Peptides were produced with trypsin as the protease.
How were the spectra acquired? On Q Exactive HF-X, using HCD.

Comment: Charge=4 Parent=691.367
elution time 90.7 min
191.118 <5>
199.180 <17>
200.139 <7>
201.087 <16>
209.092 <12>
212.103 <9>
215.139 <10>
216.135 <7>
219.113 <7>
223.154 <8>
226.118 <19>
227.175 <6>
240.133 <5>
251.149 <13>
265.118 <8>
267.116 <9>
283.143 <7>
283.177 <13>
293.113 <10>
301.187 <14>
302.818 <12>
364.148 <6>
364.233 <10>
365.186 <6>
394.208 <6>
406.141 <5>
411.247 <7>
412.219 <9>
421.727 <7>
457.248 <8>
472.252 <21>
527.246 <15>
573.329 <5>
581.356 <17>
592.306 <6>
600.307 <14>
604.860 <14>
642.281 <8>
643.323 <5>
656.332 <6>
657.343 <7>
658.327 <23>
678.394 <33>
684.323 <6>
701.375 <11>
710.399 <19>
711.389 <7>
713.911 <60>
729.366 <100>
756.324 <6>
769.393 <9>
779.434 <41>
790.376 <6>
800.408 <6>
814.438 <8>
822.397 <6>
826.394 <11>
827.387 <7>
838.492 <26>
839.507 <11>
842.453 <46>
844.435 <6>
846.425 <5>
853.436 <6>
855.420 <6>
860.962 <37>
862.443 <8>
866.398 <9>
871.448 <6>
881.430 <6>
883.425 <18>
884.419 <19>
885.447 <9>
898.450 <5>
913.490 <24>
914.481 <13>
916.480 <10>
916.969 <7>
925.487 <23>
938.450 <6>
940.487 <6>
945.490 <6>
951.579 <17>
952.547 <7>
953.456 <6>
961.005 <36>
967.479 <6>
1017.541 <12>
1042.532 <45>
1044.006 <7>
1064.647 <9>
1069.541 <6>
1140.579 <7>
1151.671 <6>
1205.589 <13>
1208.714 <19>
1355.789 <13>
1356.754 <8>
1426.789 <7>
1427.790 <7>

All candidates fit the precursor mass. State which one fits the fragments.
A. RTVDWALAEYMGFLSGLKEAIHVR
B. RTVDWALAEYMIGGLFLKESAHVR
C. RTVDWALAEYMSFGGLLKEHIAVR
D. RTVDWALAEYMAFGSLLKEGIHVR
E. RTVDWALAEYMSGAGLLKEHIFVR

D fits best. Matches among the b and y ions: 18 for A, 18 for B, 17 for C, 26 for D and 17 for E.

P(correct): 99%
Annotated peaks: 191.12 -> int. AF-CO, 199.18 -> int. LL-CO, 201.09 -> int. AE, 219.11 -> int. AF, 223.15 -> int. IH-CO, 227.18 -> int. LL, 251.15 -> int. IH, 265.12 -> int. EY-CO, 293.11 -> int. EY, 364.15 -> int. AEY, 365.19 -> b(6)++, 411.25 -> y(3)+, 421.73 -> b(7)++, 457.25 -> b(8)++, 472.25 -> b(4)+, 581.36 -> y(5)+, 604.86 -> y(11)++, 658.33 -> b(5)+, 678.39 -> y(12)++, 701.38 -> a(6)+, 710.40 -> y(6)+, 713.91 -> y(13)++, 729.37 -> b(6)+, 779.43 -> y(14)++, 838.49 -> y(7)+, 842.45 -> b(7)+, 860.96 -> y(15)++, 913.49 -> b(8)+, 916.48 -> y(16)-H2O++, 916.97 -> y(16)-NH3++, 925.49 -> y(16)++, 951.58 -> y(8)+, 961.01 -> y(17)++, 1017.54 -> y(18)++, 1042.53 -> b(9)+, 1064.65 -> y(9)+, 1205.59 -> b(10)+, 1208.71 -> y(11)+, 1355.79 -> y(12)+